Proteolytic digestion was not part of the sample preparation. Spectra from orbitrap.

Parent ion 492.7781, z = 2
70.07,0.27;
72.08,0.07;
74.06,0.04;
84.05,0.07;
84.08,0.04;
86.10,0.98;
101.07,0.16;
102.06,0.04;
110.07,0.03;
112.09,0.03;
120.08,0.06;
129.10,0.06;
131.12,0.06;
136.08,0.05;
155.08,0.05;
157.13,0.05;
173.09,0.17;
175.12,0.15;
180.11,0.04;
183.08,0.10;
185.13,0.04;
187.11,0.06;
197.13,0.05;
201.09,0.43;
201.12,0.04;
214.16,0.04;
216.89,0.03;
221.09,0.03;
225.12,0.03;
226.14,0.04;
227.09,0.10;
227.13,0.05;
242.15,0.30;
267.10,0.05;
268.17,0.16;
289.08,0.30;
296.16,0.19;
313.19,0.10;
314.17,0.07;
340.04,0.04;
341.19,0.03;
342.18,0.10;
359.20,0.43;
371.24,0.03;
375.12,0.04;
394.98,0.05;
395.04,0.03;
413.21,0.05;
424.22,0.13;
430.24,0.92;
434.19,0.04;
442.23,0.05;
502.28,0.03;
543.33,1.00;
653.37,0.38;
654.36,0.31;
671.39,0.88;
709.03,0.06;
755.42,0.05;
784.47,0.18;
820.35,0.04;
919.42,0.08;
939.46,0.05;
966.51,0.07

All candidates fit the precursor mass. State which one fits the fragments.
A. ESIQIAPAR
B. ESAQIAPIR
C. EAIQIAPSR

C

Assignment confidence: confident, 99%
Assigned peaks:
y5	543.33
imm. L/I	86.10
y4	430.24
y6	671.39
y3	359.20
b2	201.09
y6-H2O	653.37
y6-NH3	654.36
int(IQ)	242.15
imm. P	70.07
b3-H2O	296.16
y7	784.47
a2	173.09
imm. Q	101.07
y1	175.12
b4-H2O	424.22
int(AIQ)	313.19
b2-H2O	183.08
y3-NH3	342.18
imm. E-H2O	84.05
b3	314.17
b4	442.23
int(AI-CO)	157.13
y4-NH3	413.21
a1	102.06
int(IQ-CO)	214.16
int(AI)	185.13
imm. R-NH3	112.09